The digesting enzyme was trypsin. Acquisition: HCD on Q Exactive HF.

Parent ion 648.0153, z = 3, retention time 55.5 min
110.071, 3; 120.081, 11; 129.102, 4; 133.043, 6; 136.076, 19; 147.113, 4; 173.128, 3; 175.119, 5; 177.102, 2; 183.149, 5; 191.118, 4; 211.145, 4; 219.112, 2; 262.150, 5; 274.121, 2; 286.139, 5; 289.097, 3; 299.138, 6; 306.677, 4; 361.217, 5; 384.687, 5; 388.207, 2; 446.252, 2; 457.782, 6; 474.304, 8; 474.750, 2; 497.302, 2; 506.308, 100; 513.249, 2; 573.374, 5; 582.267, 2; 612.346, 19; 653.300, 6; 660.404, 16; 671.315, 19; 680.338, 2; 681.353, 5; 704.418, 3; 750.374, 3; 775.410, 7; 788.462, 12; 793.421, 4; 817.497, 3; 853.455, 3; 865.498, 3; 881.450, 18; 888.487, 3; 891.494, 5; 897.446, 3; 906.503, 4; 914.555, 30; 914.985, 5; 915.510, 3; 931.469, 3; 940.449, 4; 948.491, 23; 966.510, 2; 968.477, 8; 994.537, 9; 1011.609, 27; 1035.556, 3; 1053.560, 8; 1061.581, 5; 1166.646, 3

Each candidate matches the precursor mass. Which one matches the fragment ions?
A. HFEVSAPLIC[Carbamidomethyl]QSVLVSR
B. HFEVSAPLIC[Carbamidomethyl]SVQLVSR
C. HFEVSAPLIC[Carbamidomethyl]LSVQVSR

A, sequence HFEVSAPLIC[Carbamidomethyl]QSVLVSR. Number of matched b and y ions: 15 for A, 13 for B and 12 for C.

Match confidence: very high
Peak labels: y1 175.119; y2 262.150; y3 361.217; y4 474.304; y5 573.374; y6 660.404; y7 788.462; y8 948.491; y8^2 474.750; y9 1061.581; b4 513.249; b6 671.315; b7^2 384.687; b8 881.450; b9 994.537; y8-17 931.469; b5-18 582.267; b6-18 653.300; a8 853.455; immonium H 110.071; immonium F 120.081; immonium C(cam) 133.043
Likely co-fragmented peptide: ISDLNHLLFLYPDRPK [z=3] - y1 147.113; y5 612.346; b6 680.338; y6 775.410; b7 793.421; b8 906.503; y8 1035.556